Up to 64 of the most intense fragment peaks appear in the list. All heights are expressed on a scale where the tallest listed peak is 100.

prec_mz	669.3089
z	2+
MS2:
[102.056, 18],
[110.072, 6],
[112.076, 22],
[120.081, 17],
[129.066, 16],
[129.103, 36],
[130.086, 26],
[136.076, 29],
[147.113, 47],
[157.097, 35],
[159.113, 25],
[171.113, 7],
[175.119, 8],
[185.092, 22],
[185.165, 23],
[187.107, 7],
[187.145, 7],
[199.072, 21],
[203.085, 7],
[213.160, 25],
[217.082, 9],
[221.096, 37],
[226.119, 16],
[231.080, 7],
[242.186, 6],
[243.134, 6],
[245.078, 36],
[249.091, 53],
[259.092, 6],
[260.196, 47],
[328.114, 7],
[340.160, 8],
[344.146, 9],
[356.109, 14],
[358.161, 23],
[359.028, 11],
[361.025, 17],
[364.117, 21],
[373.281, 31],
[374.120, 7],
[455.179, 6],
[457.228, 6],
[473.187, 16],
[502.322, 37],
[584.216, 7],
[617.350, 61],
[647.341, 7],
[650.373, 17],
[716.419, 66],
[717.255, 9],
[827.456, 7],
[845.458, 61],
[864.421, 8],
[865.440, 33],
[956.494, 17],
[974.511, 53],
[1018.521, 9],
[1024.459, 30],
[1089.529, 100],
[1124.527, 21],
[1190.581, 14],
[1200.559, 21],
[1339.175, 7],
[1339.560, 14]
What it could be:
#1 M(ox)TDEEVDELLK (near certain, 99%)
PTMs: oxidation on M1
Formula: C55H92N12O24S
Explained intensity: 66%
From protein: Calmodulin (BJF96_g8368, A0A2J8DTS5)
Residues: 108-118
Neutral mass: 1336.603 Da
Ion assignments: 102.056 = Imm-E, 129.103 = y(1)-H2O, 130.086 = y(1)-NH3, 147.113 = y(1), 185.092 = b(2)-CH4SO, 199.072 = TD-H2O internal, 217.082 = TD internal, 221.096 = a(2), 231.080 = b(2)-H2O, 242.186 = y(2)-H2O, 243.134 = EL internal, 245.078 = DE internal, 249.091 = b(2), 259.092 = EE internal, 260.196 = y(2), 344.146 = EVD internal, 356.109 = DEE-H2O internal, 358.161 = EEV internal, 364.117 = b(3), 373.281 = y(3), 374.120 = DEE internal, 457.228 = VDEL internal, 473.187 = DEEV internal, 502.322 = y(4), 617.350 = y(5), 716.419 = y(6), 827.456 = y(7)-H2O, 845.458 = y(7), 956.494 = y(8)-H2O, 974.511 = y(8), 1089.529 = y(9), 1190.581 = y(10)

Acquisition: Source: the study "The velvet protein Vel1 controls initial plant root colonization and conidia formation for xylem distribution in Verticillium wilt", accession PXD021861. The material is from Verticillium dahliae JR2. Digestion protease: trypsin. Instrument used: Q Exactive HF. These are deconvoluted peaks, so an ion of higher charge, the precursor included, can appear at its 1+ m/z.